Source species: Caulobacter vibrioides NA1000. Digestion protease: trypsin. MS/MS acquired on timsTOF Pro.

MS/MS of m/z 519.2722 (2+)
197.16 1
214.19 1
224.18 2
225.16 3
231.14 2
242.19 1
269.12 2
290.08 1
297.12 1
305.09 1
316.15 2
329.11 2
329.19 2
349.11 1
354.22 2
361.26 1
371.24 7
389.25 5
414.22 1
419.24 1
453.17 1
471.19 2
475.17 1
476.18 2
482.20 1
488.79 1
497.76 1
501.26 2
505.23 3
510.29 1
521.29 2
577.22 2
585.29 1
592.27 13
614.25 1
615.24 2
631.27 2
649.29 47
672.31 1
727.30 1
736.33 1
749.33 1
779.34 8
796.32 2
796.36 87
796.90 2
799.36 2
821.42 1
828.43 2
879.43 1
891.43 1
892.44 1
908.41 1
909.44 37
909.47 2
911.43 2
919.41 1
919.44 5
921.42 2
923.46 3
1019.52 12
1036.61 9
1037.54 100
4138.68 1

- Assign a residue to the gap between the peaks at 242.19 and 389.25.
  It works out to 147.06, which fits phenylalanine (F) (residue mass 147.07).

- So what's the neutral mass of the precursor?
  1036.530 Da, i.e. (m/z − 1.00728) × 2.

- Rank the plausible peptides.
  KLFGSSNER
Probability: 0.99

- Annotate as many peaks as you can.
  a2+ (214.19); b2-H2O+ (224.18); b2-NH3+ (225.16); b2+ (242.19); y6-H2O++ (316.15); a3+ (361.26); b3-H2O+ (371.24); b3+ (389.25); y5+ (592.27); y6+ (649.29); y7+ (796.36); y8-H2O+ (891.43); y8-H2O+ isotope (892.44); y8+ (909.44); prec+ (1037.54)

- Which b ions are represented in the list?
  b2 and b3.

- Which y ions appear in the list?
  y5, y6, y7 and y8.

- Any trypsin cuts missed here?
  Count: 1. Location: after K1.

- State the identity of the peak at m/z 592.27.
  The peak at m/z 592.27 is assigned to y5+, which represents the last 5 residues (SSNER), charge 1+.